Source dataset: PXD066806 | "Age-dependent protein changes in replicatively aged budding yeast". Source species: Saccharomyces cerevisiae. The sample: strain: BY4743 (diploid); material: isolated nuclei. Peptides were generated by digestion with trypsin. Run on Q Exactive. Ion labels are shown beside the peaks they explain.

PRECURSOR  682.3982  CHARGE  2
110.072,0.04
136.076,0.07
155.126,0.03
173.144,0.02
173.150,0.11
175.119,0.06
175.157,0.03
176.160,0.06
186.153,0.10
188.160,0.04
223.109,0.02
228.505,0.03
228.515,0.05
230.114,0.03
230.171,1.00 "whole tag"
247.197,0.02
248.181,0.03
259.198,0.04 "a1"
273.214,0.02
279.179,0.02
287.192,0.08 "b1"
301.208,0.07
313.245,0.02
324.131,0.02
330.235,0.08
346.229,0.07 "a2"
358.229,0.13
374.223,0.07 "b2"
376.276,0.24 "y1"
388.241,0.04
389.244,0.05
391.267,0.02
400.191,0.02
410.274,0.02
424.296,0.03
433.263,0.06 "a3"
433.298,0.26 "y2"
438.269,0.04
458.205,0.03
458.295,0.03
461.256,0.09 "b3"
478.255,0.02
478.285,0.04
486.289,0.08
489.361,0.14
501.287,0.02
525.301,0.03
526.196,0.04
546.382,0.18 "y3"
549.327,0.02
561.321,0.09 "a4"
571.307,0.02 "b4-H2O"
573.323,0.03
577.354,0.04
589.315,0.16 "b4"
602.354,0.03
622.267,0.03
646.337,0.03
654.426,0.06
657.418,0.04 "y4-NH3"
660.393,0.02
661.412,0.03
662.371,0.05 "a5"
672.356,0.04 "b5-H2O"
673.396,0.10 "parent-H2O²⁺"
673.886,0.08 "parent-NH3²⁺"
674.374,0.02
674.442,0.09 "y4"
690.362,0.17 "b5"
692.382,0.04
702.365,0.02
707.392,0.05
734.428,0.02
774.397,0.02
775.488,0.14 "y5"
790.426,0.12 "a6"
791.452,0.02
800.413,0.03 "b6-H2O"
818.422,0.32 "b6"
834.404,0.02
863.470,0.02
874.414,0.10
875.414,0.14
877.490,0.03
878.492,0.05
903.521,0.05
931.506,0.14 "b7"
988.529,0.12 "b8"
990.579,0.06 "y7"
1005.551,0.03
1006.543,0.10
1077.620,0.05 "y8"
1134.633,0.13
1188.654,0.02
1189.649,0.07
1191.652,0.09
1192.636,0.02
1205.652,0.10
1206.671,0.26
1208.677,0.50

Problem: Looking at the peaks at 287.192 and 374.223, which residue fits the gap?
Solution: The observed gap, 87.031, agrees with the residue mass of serine (S), 87.032.

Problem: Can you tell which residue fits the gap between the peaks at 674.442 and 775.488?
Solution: The match is threonine (T): gap 101.046, residue mass 101.048.

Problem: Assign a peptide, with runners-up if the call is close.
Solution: [+229.1629]-GSSQTQLGK[+229.1629], probability 0.99